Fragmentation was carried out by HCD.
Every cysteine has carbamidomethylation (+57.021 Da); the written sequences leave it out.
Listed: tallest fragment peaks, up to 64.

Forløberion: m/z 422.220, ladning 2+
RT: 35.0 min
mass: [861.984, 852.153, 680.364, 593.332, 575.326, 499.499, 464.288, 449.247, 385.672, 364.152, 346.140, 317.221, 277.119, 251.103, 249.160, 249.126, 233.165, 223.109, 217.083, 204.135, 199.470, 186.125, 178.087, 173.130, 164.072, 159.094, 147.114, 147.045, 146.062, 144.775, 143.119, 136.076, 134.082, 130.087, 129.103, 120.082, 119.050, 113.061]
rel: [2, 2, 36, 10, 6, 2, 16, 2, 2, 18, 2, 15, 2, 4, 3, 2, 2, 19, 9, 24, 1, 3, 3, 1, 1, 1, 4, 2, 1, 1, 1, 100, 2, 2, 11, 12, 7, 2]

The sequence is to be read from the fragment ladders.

Taking the precursor at m/z 422.220 with its charge of 2+, we get a neutral mass of 842.425 Da.

Starting from water plus a proton (19.018), the y series reads from the C-terminus:
y1 147.114: +128.096 = K
y2 204.135: +57.021 = G
y3 317.221: +113.086 = L/I
y4 464.288: +147.067 = F
y5 593.332: +129.044 = E
y6 680.364: +87.032 = S
Going from the last y ion to the whole peptide (MH+): 163.07 = Y

The peptide YSEFLGK is the match, with a theoretical mass of 842.417 Da. The mass differences alone cannot distinguish L from I.

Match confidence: 99%
Marked peaks: imm F (120.082); y1-H2O (129.103); y1-NH3 (130.087); imm Y (136.076); y1 (147.114); y2-H2O (186.125); y2 (204.135); int. SE (217.083); a2 (223.109); int. EF-CO (249.126); b2 (251.103); int. EF (277.119); y3 (317.221); int. SEF-H2O (346.140); int. SEF (364.152); y4 (464.288); y5-H2O (575.326); y5 (593.332); y6 (680.364)